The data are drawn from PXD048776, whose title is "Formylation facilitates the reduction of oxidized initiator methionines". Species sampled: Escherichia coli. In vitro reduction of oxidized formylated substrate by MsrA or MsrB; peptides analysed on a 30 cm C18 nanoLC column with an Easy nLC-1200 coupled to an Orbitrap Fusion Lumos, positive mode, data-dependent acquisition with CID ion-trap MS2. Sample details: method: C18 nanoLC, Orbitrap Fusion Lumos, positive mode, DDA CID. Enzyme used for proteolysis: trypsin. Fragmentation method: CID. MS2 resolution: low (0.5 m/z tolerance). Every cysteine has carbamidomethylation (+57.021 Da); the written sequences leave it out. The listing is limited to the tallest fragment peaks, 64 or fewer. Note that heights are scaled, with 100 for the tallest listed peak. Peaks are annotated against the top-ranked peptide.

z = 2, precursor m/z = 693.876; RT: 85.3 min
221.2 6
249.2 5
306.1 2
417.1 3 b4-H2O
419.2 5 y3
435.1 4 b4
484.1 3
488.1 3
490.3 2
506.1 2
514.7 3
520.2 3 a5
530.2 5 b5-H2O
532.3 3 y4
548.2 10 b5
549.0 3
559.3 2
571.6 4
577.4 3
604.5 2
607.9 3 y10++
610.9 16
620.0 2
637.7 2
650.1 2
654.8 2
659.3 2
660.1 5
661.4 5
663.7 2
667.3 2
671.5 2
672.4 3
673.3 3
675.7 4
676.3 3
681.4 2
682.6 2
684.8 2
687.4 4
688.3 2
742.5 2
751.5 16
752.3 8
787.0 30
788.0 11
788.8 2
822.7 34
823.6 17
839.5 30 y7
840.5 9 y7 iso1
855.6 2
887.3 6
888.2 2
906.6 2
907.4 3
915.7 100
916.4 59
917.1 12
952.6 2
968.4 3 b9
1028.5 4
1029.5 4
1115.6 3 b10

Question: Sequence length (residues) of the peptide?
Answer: Number of residues: 12.

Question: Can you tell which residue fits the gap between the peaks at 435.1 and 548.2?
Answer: The interval measures 113.1 and matches leucine or isoleucine (L/I), residue mass 113.1.

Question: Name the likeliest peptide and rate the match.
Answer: {"TADM[Oxidation]IPPLLFPR": 0.99}